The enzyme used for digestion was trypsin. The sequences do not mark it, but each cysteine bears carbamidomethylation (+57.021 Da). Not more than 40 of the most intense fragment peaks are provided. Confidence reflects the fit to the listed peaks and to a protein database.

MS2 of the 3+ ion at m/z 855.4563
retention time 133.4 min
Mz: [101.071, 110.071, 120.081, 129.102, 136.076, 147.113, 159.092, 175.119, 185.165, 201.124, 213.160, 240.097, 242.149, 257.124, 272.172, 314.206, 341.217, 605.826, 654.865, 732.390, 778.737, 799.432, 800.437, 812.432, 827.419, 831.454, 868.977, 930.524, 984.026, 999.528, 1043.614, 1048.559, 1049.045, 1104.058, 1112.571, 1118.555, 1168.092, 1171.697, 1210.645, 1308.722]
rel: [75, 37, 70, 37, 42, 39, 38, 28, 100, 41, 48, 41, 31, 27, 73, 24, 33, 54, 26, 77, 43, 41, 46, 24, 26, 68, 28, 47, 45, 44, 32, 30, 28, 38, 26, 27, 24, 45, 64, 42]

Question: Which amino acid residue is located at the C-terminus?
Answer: It is lysine (K).

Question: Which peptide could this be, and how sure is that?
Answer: VLQQETEIDSIHQLVVGATENIK
Probability: 0.99

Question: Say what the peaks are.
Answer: {"immonium Q": 101.071, "immonium H": 110.071, "y1-18": 129.102, "y1": 147.113, "a2": 185.165, "SI internal": 201.124, "b2": 213.160, "LQ internal": 242.149, "QQ internal": 257.124, "b3": 341.217, "y12^2": 654.865, "y7": 732.390, "y15^2": 812.432, "y8": 831.454, "y16^2": 868.977, "y9": 930.524, "y18^2": 984.026, "y10": 1043.614, "y19^2": 1048.559, "y20-17^2": 1104.058, "y20^2": 1112.571, "y21-17^2": 1168.092, "y12": 1308.722}

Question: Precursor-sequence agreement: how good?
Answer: Calculated m/z: 855.4571; error: -0.9 ppm.